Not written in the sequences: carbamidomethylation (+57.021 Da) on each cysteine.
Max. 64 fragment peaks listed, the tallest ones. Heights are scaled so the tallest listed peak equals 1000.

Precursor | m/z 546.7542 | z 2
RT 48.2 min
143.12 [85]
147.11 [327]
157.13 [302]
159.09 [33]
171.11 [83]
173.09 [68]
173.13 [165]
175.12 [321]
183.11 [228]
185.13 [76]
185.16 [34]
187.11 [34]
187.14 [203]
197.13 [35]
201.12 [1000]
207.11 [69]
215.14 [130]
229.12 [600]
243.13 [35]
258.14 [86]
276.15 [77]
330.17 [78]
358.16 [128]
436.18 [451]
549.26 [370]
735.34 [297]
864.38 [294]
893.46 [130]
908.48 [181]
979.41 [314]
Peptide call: LDQ[Deamidated]WLCEK
Assignment confidence: confident
Modified residues: deamidation on Q3 | Formula: C48H73N11O16S | Mass error: -1.7 ppm | Explained intensity: 65% | Cleavages seen: 7 of 7 | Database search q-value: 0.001 | From protein: Alpha-lactalbumin (LALBA, P00711) | Organism: Bos taurus
Ions assigned: 147.11 (y1); 276.15 (y2); 436.18 (y3); 549.26 (y4); 735.34 (y5); 864.38 (y6); 979.41 (y7); 229.12 (b2); 358.16 (b3); 258.14 (y2-H2O); 201.12 (a2); 330.17 (a3); 159.09 (W immonium)

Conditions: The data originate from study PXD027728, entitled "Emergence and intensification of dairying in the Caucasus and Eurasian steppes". Biological source: Homo sapiens. The study examines ancient dental calculus proteomes from 45 individuals spanning the Neolithic to Greco-Roman periods in the Pontic-Caspian steppe and neighbouring regions. The aim is to trace the emergence and intensification of dairying among early steppe pastoralists, with extraction blanks processed alongside the samples. Recorded for this sample: material: dental calculus. The peptides result from digestion with trypsin. The spectra were recorded on Q Exactive.